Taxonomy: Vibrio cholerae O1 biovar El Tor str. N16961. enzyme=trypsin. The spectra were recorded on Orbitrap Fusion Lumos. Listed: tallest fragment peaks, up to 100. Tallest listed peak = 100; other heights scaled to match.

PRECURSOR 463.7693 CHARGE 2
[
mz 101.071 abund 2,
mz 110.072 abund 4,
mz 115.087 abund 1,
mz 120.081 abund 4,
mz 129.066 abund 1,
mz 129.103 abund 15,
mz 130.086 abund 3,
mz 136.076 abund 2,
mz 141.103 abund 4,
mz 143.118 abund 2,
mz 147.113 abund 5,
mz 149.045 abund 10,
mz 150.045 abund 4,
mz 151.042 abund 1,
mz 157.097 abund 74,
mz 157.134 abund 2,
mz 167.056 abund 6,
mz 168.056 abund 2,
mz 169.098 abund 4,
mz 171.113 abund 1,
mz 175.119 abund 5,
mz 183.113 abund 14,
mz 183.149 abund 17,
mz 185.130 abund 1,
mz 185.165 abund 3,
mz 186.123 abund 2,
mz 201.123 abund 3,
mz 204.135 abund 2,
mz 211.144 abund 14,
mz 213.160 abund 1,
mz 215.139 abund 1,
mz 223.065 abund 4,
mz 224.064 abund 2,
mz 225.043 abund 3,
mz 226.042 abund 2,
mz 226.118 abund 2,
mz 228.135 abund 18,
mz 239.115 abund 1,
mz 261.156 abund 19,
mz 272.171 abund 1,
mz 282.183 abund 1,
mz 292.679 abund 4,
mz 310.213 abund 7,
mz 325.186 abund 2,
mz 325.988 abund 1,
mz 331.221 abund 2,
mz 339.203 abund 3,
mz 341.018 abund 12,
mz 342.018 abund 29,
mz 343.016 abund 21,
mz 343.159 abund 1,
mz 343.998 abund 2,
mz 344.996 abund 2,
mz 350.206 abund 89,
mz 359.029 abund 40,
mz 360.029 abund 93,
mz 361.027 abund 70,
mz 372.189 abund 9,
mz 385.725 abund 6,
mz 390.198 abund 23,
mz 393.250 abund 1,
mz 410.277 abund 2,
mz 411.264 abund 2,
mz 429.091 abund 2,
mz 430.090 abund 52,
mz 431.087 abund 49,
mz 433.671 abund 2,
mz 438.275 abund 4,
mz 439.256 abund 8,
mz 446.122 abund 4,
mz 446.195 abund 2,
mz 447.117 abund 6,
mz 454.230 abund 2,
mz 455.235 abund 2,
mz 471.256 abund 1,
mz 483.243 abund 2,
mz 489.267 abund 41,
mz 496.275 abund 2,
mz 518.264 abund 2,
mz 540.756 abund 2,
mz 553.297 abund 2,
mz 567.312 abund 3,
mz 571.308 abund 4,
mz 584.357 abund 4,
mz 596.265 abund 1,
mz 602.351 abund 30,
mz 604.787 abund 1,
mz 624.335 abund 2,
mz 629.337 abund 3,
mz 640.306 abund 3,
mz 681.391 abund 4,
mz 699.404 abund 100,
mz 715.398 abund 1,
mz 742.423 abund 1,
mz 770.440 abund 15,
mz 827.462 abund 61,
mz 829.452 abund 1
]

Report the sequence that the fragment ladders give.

The uncharged mass of the precursor at m/z 463.7693 (2+) is 925.524 Da.

The y ions, taken from the C-terminus, build up from water plus a proton (19.018):
y1 147.113: +128.095 = K
y2 204.135: +57.022 = G
y3 261.156: +57.021 = G
y4 390.198: +129.042 = E
y5 489.267: +99.069 = V
y6 602.351: +113.084 = L/I
y7 699.404: +97.053 = P
y8 770.440: +71.036 = A
y9 827.462: +57.022 = G
Mass difference, last y ion to MH+: 99.07 = V

b series read N-terminus first; origin at a proton (1.007):
b? 157.097: +156.090 = perhaps R, or G + V (order unknown)
b? 228.135: +71.038 = A
b? 325.186: +97.051 = P
b? 438.275: +113.089 = L/I

Spectrum assigned to VGAPLVEGGK (calc. 925.523 Da). Note that the steps do not separate L from I.

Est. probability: 0.99
Ion assignments:
101.071 internal GA-CO
129.066 internal GA
129.103 a2
130.086 y1-NH3
141.103 internal AP-CO
147.113 y1
157.097 b2
169.098 internal AP
183.149 internal PL-CO
185.165 internal LV-CO
186.123 y2-H2O
204.135 y2
211.144 internal PL
213.160 internal LV
226.118 internal GAP
228.135 b3
261.156 y3
282.183 internal APL
310.213 internal PLV
325.186 b4
339.203 internal GAPL
343.159 internal VEGG
350.206 y7++
372.189 y4-H2O
385.725 y8++
390.198 y4
410.277 a5
438.275 b5
439.256 internal PLVE
471.256 y5-H2O
489.267 y5
496.275 internal PLVEG
553.297 internal PLVEGG
602.351 y6
681.391 y7-H2O
699.404 y7
770.440 y8
827.462 y9